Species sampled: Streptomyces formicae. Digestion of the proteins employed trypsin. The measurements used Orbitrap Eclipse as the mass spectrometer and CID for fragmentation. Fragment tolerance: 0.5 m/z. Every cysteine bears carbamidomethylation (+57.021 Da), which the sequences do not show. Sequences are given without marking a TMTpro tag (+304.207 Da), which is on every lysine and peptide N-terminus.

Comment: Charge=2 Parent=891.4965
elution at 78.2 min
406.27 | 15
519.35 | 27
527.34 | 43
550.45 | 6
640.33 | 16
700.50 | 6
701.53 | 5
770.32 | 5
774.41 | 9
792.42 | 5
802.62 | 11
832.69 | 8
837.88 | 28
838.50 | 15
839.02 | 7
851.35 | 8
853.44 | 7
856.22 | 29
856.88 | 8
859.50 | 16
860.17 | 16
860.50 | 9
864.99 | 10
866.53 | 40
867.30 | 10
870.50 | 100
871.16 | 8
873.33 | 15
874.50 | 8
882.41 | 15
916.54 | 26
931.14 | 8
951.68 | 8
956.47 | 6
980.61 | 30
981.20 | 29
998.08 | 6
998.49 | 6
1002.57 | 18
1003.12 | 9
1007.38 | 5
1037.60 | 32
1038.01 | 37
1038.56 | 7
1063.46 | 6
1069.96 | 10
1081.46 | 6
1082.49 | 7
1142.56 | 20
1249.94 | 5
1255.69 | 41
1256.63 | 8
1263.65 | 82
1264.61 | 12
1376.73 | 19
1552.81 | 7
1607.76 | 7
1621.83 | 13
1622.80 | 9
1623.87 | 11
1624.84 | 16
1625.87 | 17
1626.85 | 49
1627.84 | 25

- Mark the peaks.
  527.34: y5, 640.33: y6 +L, 866.53: y8 +PE, 980.61: y9 +N, 1263.65: y11 +PW, 1376.73: y12 +L, 406.27: b1 +T, 519.35: b2 +L, 802.62: b4 +PW, 916.54: b5 +N, 1142.56: b7 +PE, 1255.69: b8 +L, 1607.76: b12, 774.41: a4, 882.41: parent-H2O++, 1256.63: b8 13C, 1264.61: y11 13C

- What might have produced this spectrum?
  1) TLPWNPELPPSAR (confidence 0.99)

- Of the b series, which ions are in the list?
  b1, b2, b4, b5, b7, b8 and b12.

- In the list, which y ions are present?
  y5, y6, y8, y9, y11 and y12.

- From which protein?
  Ferrichrome ABC transporter (KY5_7835, A0A291QN08), residues 257 to 269.